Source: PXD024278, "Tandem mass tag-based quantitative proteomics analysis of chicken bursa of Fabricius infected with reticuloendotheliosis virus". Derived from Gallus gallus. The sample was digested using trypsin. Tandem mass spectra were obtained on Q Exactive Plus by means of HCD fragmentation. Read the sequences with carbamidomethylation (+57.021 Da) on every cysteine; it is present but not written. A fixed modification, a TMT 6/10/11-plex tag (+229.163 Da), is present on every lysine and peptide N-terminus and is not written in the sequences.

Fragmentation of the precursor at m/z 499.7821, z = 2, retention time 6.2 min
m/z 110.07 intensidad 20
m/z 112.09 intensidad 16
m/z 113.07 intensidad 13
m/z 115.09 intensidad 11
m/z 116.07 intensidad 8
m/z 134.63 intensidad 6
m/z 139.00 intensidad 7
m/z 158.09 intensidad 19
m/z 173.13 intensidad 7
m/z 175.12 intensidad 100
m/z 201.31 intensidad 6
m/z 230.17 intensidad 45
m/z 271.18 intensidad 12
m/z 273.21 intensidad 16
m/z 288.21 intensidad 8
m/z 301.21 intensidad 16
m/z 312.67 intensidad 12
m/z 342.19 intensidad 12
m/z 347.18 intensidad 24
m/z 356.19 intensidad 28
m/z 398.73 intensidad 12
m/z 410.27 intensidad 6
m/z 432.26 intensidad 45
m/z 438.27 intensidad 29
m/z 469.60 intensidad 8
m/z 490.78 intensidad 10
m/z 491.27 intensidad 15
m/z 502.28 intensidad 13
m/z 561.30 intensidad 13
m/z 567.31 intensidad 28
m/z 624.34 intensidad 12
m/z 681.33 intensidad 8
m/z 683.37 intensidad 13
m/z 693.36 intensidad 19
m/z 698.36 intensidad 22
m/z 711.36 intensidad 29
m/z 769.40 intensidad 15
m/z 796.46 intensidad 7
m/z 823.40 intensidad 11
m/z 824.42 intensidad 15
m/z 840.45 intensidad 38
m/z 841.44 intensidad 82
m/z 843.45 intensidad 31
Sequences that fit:
* AHEGSIR - confident, 99%
Elemental formula: C39[13C]4H72N13[15N]O13
Monoisotopic mass: 997.5508 Da
Share of listed intensity explained: 65%
Backbone bonds with an ion: 6 of 6
Residues whose order the peaks leave open: none
Assignments:
m/z 110.07 intensidad 20 <imm. H>
m/z 112.09 intensidad 16 <imm. R-NH3>
m/z 113.07 intensidad 13 <unknown>
m/z 115.09 intensidad 11 <unknown>
m/z 116.07 intensidad 8 <unknown>
m/z 134.63 intensidad 6 <unknown>
m/z 139.00 intensidad 7 <unknown>
m/z 158.09 intensidad 19 <y1-NH3>
m/z 173.13 intensidad 7 <unknown>
m/z 175.12 intensidad 100 <y1>
m/z 201.31 intensidad 6 <unknown>
m/z 230.17 intensidad 45 <tag ion>
m/z 271.18 intensidad 12 <y2-NH3>
m/z 273.21 intensidad 16 <a1>
m/z 288.21 intensidad 8 <y2>
m/z 301.21 intensidad 16 <b1>
m/z 312.67 intensidad 12 <b4++>
m/z 342.19 intensidad 12 <unknown>
m/z 347.18 intensidad 24 <b5-H2O++>
m/z 356.19 intensidad 28 <b5++>
m/z 398.73 intensidad 12 <unknown>
m/z 410.27 intensidad 6 <a2>
m/z 432.26 intensidad 45 <y4>
m/z 438.27 intensidad 29 <b2>
m/z 469.60 intensidad 8 <unknown>
m/z 490.78 intensidad 10 <precursor-H2O++>
m/z 491.27 intensidad 15 <precursor-NH3++>
m/z 502.28 intensidad 13 <unknown>
m/z 561.30 intensidad 13 <y5>
m/z 567.31 intensidad 28 <b3>
m/z 624.34 intensidad 12 <b4>
m/z 681.33 intensidad 8 <y6-NH3>
m/z 683.37 intensidad 13 <a5>
m/z 693.36 intensidad 19 <b5-H2O>
m/z 698.36 intensidad 22 <y6>
m/z 711.36 intensidad 29 <b5>
m/z 769.40 intensidad 15 <unknown>
m/z 796.46 intensidad 7 <unknown>
m/z 823.40 intensidad 11 <unknown>
m/z 824.42 intensidad 15 <unknown>
m/z 840.45 intensidad 38 <unknown>
m/z 841.44 intensidad 82 <unknown>
m/z 843.45 intensidad 31 <unknown>